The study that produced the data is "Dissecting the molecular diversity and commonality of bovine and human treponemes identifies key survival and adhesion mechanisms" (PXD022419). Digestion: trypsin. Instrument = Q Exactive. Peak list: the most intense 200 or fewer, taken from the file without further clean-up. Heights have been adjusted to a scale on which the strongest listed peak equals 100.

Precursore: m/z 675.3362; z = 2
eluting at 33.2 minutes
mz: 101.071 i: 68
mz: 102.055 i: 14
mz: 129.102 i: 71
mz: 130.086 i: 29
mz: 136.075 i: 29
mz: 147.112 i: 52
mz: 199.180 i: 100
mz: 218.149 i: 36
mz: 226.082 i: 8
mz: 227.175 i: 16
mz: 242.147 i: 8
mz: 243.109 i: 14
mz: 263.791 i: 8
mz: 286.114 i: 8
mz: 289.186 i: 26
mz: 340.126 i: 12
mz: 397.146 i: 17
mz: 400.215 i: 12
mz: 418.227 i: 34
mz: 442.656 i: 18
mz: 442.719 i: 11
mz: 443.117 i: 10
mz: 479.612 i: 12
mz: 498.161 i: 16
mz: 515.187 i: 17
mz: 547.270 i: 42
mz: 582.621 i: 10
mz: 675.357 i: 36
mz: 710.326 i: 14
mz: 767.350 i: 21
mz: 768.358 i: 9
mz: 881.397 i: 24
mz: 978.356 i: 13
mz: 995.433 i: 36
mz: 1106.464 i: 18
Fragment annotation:
mz,ion
147.112,y_1 +K
218.149,y_2 +A
289.186,y_3 +A
418.227,y_4 +E
547.270,y_5 +E
710.326,y_6 +Y
767.350,y_7 +G
881.397,y_8 +N
995.433,y_9 +N
227.175,b_2 +LL
129.102,y_1-H2O
130.086,y_1-NH3
400.215,y_4-H2O
1106.464,y_10-NH3
199.180,a_2
242.147,int LQ
243.109,int QN
286.114,int NNG
101.071,imm Q
102.055,imm E
136.075,imm Y
768.358,y_7 13C
Likeliest peptide: LLQNNGYEEAAK - 99%
Molecular formula: C58H92N16O21
Calculated mass: 1348.6623 Da
Matched intensity: 78%
Bond coverage: 10 of 11
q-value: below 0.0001